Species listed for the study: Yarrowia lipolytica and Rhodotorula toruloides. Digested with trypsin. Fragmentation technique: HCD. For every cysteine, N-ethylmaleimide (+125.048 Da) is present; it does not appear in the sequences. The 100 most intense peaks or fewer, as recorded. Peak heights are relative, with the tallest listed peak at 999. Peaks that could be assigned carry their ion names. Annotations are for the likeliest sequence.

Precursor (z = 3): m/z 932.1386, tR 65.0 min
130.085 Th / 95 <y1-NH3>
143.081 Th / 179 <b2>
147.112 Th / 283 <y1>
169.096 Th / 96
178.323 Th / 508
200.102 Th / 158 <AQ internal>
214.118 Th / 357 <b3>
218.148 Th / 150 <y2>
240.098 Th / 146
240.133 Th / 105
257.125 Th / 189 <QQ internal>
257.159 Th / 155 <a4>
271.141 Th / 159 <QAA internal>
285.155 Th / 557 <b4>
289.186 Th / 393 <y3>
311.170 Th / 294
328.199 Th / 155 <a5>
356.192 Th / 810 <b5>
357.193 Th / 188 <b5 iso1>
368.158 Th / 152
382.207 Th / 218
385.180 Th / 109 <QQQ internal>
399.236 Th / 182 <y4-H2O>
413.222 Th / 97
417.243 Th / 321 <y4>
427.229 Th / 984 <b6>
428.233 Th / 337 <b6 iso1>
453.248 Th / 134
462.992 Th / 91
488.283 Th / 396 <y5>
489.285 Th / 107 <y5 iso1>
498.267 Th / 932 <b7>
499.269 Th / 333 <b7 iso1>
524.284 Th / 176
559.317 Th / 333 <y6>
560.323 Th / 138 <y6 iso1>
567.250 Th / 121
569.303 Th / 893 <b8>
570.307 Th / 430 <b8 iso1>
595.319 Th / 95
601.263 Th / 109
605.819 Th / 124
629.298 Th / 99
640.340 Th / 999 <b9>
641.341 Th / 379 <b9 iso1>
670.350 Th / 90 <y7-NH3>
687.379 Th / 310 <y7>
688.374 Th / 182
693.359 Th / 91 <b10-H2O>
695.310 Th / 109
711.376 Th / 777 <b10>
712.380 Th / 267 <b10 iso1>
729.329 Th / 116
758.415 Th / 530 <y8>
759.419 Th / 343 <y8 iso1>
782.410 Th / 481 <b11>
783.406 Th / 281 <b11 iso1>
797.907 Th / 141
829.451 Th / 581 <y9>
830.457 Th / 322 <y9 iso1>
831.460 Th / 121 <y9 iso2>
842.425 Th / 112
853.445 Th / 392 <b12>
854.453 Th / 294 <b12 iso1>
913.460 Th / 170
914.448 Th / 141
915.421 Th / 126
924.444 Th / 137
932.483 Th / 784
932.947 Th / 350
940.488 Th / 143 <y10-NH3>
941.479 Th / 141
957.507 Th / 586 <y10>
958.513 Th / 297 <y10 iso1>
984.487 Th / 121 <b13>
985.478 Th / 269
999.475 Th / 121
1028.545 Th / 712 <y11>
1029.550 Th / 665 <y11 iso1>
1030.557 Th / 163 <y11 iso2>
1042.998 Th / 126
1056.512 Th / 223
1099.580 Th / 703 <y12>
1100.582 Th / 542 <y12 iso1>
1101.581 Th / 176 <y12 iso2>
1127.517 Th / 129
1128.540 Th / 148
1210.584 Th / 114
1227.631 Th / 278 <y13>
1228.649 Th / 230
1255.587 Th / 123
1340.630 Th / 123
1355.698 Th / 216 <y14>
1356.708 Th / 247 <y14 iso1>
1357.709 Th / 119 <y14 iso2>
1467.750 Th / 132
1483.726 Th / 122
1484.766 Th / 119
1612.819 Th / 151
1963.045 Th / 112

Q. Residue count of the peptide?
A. The peptide is 31 residues long.

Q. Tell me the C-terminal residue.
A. Lysine [K].

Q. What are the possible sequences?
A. AAAAAAAAAAAAMAQQQQQAAQAAQAAQAAK
Match confidence: firm, 99%

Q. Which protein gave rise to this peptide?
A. Stress response protein NST1 (RHTO0S_19e02982g, A0A061BH75, Rhodotorula toruloides), residues 364 to 394 (not unique: other genes encoding it, 2).

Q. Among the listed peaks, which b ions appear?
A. b2, b3, b4, b5, b6, b7, b8, b9, b10, b11, b12 and b13.